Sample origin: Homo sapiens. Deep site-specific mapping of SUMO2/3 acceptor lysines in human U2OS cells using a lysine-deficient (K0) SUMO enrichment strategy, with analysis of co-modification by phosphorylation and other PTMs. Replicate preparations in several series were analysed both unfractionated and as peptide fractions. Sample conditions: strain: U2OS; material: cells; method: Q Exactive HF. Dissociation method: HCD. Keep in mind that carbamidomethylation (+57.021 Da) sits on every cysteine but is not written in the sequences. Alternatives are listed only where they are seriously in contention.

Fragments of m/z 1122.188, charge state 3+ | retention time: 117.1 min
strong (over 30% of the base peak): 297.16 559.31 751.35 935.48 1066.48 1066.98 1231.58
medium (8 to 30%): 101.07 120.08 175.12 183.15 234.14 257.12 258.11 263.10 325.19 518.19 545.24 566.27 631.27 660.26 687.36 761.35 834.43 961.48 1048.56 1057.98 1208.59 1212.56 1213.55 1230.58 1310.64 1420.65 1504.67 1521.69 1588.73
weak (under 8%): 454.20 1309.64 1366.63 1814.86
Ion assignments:
  101.07 Imm-Q
  120.08 Imm-F
  234.14 y2
  258.11 int(AGE)
  545.24 int(PFNGE)
  559.31 y5
  660.26 int(PFNGED)
  687.36 y6
  834.43 y7
  935.48 y8
  1048.56 y9
  1057.98 y18-NH3(2+)
  1066.48 y18(2+)
  1066.98 y18(2+) isotope
  1208.59 y10
  1309.64 y11
Plausible peptides:
1. NMGRAGEM(ox)ELKPFNGEDYTCITFQPDLSK (65%)
2. NM(ox)GRAGEMELKPFNGEDYTCITFQPDLSK (25%)